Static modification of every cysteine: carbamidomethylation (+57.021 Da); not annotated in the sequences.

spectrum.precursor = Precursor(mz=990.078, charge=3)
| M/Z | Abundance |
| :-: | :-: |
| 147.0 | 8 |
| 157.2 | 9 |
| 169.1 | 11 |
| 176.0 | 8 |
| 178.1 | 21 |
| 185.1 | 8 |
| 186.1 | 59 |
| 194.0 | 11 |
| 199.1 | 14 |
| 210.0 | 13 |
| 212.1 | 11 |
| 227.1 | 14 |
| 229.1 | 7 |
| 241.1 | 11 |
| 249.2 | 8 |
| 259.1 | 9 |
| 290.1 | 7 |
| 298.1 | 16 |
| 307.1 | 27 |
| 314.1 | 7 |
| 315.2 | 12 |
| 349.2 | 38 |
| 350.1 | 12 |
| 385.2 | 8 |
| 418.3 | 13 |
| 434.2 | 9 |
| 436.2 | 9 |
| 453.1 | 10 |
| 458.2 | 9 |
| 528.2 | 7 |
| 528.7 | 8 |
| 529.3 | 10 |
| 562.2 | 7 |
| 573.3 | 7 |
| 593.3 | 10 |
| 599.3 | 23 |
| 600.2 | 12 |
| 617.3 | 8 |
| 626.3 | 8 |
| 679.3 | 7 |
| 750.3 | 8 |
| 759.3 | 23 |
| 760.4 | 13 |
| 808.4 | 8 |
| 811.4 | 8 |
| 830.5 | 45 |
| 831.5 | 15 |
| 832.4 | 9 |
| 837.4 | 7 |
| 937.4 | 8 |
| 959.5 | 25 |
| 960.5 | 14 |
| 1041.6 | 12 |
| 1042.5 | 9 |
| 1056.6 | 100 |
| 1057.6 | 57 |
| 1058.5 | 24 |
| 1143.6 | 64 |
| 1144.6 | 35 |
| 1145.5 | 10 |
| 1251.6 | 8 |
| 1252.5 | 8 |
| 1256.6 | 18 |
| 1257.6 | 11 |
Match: GQYLSM[+15.9949]DTEVEEENALSPEACYECK
Certainty: almost certain
Calculated mass: 2967.2096 Da; Bonds covered: 13 of 24
Peak annotations:
m/z 169.1: b2-NH3
m/z 186.1: b2
m/z 290.1: y2-NH3
m/z 307.1: y2
m/z 349.2: b3
m/z 350.1: b3 iso1
m/z 418.3: y3-H2O
m/z 436.2: y3
m/z 599.3: y4
m/z 600.2: y4 iso1
m/z 679.3: b6-NH3
m/z 759.3: y5
m/z 760.4: y5 iso1
m/z 811.4: b7
m/z 830.5: y6
m/z 831.5: y6 iso1
m/z 959.5: y7
m/z 960.5: y7 iso1
m/z 1041.6: b9
m/z 1042.5: b9 iso1
m/z 1056.6: y8
m/z 1057.6: y8 iso1
m/z 1143.6: y9
m/z 1144.6: y9 iso1
m/z 1251.6: b11-H2O
m/z 1256.6: y10
m/z 1257.6: y10 iso1

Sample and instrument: Proteolytic enzyme: trypsin. Fragmented by HCD. Fragment masses are of low resolution, good to about 0.5 m/z.